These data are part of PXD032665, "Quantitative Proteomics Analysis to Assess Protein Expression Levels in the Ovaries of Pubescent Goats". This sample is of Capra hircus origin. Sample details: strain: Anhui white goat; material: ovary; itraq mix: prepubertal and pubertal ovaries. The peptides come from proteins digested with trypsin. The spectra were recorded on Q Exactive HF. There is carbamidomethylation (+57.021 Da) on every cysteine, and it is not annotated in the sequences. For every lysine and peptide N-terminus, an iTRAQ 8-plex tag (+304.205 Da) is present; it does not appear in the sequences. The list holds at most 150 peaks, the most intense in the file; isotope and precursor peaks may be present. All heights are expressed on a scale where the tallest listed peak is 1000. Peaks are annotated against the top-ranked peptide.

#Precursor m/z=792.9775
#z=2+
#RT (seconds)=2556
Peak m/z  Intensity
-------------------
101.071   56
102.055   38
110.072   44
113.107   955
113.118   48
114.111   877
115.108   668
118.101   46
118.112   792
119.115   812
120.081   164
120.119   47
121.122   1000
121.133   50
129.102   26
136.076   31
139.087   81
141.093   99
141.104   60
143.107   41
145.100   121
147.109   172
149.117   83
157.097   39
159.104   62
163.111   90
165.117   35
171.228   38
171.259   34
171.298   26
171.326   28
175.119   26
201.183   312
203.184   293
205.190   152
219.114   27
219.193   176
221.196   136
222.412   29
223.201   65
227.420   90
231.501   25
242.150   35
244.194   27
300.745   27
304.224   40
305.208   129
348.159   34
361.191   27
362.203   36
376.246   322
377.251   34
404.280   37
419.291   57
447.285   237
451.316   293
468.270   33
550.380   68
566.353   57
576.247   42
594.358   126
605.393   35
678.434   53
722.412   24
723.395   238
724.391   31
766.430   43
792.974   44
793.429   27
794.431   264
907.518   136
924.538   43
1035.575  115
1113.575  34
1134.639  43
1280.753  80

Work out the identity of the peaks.
451.316: y1 +K
550.380: y2 +V
678.434: y3 +Q
376.246: b1 +A
447.285: b2 +A
594.358: b3 +F
723.395: b4 +E
907.518: b6 +AL
1035.575: b7 +Q
1134.639: b8 +V
419.291: a2
566.353: a3
792.974: parent++
101.071: Q immonium
102.055: E immonium
113.107: reporter ion
113.118: reporter ion
114.111: reporter ion
115.108: reporter ion
118.101: reporter ion
118.112: reporter ion
119.115: reporter ion
120.119: reporter ion
121.122: reporter ion
377.251: b1 iso1

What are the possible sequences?
AAFEALQVK
Confidence: 0.99

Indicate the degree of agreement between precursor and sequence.
The error is -5.8 ppm relative to the theoretical m/z of 792.9821.

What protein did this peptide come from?
Leucine rich repeat and sterile alpha motif containing 1 (LRSAM1, A0A452EAE3), residues 455 to 463; it is shared, with other genes numbering 3.

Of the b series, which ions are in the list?
b1, b2, b3, b4, b6, b7 and b8.

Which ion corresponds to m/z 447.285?
The ion b2 gives the peak at m/z 447.285; it corresponds to the first 2 residues (AA), charge 1+.